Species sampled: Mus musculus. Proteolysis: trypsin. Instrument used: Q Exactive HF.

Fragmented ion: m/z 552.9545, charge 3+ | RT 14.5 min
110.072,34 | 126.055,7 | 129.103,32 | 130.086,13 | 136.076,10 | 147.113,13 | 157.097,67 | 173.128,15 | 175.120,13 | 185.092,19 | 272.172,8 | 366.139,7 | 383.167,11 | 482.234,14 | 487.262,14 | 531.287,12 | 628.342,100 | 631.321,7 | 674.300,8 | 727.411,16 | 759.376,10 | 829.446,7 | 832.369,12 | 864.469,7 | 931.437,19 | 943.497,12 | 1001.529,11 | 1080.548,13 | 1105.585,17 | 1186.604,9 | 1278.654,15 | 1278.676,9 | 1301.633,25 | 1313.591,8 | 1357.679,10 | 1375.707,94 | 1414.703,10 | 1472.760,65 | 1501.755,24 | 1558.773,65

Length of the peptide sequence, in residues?
16 residues in total.

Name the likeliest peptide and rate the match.
SPPPPTHNTQLGAPSR
Reliability: confident, 98%
Competing matches: none

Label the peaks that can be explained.
y1 (175.120) | y5 (487.262) | y8 (829.446) | y9 (943.497) | y10 (1080.548) | y12 (1278.654) | y13 (1375.707) | y14 (1472.760) | b2 (185.092) | y12-NH3++ (631.321) | a2 (157.097) | H immonium (110.072)
Probable second peptide in the scan: VGSLDNAHHVPGGGNVK, 3+, precursor 553.29. Ions: y1 (147.113) | y6 (531.287) | y7 (628.342) | y8 (727.411) | y9 (864.469) | b9 (931.437) | y10 (1001.529) | y12 (1186.604) | y13 (1301.633) | y15 (1501.755) | y16 (1558.773)